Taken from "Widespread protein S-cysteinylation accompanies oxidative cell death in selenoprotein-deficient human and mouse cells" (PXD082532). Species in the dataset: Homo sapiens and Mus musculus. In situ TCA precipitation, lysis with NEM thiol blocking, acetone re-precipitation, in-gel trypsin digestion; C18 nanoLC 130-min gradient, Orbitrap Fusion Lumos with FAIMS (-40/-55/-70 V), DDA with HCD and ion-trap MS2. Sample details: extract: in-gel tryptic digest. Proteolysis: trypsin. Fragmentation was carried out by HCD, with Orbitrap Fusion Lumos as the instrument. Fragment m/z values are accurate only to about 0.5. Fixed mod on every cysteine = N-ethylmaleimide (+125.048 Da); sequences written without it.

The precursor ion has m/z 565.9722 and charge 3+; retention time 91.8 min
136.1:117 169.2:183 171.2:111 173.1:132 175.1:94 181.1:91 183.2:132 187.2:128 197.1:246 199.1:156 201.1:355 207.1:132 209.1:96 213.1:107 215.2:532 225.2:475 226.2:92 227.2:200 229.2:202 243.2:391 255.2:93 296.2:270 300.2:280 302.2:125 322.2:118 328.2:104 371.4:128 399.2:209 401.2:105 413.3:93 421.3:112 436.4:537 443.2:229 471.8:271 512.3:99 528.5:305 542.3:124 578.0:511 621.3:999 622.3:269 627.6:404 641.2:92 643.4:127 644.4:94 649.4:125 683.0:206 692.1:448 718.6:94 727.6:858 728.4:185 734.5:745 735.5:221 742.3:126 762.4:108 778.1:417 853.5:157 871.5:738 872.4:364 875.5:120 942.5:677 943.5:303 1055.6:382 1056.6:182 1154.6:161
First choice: (+42.01)-VTAEVVLAHLGGGSTSR (confidence 60%)
Precursor neutral mass: 1694.895 Da
Interpreted peaks: 175.1 -> y1 | 215.2 -> a2 | 225.2 -> b2-H2O | 243.2 -> b2 | 296.2 -> b3-H2O | 413.3 -> b8(2+) | 436.4 -> y9(2+) | 443.2 -> b4 | 471.8 -> y10(2+) | 528.5 -> y11(2+) | 542.3 -> b5 | 578.0 -> y12(2+) | 621.3 -> y7 | 622.3 -> y7+i | 627.6 -> y13(2+) | 641.2 -> b6 | 683.0 -> y14-H2O(2+) | 692.1 -> y14(2+) | 727.6 -> y15(2+) | 734.5 -> y8 | 735.5 -> y8+i | 778.1 -> y16(2+) | 871.5 -> y9 | 872.4 -> y9+i | 942.5 -> y10 | 943.5 -> y10+i | 1055.6 -> y11 | 1056.6 -> y11+i | 1154.6 -> y12